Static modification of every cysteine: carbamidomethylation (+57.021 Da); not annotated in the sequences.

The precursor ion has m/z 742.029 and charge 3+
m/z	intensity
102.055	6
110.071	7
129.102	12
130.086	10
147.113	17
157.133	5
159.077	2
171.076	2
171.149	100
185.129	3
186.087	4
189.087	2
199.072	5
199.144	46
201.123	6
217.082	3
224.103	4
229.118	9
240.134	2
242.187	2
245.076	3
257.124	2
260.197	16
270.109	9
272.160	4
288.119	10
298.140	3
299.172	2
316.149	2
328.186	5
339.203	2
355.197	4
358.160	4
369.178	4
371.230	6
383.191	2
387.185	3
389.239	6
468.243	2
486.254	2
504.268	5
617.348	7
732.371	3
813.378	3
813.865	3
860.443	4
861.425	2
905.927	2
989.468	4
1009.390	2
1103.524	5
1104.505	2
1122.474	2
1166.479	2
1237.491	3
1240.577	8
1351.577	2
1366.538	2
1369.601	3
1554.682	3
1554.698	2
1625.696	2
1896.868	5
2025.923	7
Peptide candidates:
1. VVESAIANAEHNEGADIDELK, probability 0.99
Mods: none
Formula: C93H150N26O37
Theoretical neutral mass: 2223.0655 Da
Explained intensity: 89%
Backbone bonds with an ion: 16 of 20
Protein: Large ribosomal subunit protein uL22 (rplV, Q0K624)
Measured neutral mass: 2223.065 Da
Stretches of unproven order: S4-A5, N8-A9, G14-A15
Assigned peaks: 147.113 y1, 260.197 y2, 389.239 y3, 504.268 y4, 617.348 y5, 732.371 y6, 860.443 y8, 989.468 y9, 1103.524 y10, 1240.577 y11, 1369.601 y12, 1554.698 y14, 813.378 y15++, 1896.868 y18, 2025.923 y19, 199.144 b2, 328.186 b3, 486.254 b5, 129.102 y1-H2O, 130.086 y1-NH3, 242.187 y2-H2O, 371.230 y3-H2O, 468.243 b5-H2O, 171.149 a2, 157.133 internal AI-CO, 159.077 internal SA, 185.129 internal AI, 186.087 internal AN, 189.087 internal ES-CO, 199.072 internal ES-H2O, 201.123 internal VE-CO, 217.082 internal ES, 229.118 internal VE, 245.076 internal DE, 257.124 internal ANA, 270.109 internal ESA-H2O, 272.160 internal SAI, 288.119 internal ESA, 298.140 internal VES-H2O, 299.172 internal IAN, 316.149 internal VES, 358.160 internal IDE, 387.185 internal VESA, 102.055 immonium E, 110.071 immonium H

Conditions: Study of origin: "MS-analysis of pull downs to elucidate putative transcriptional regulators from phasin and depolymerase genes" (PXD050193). The sample was prepared from Cupriavidus necator H16. Proteins were cut into peptides with trypsin. Data were collected on Q Exactive HF. Multiply charged fragments may be listed at their singly charged m/z, since the data were charge-deconvoluted.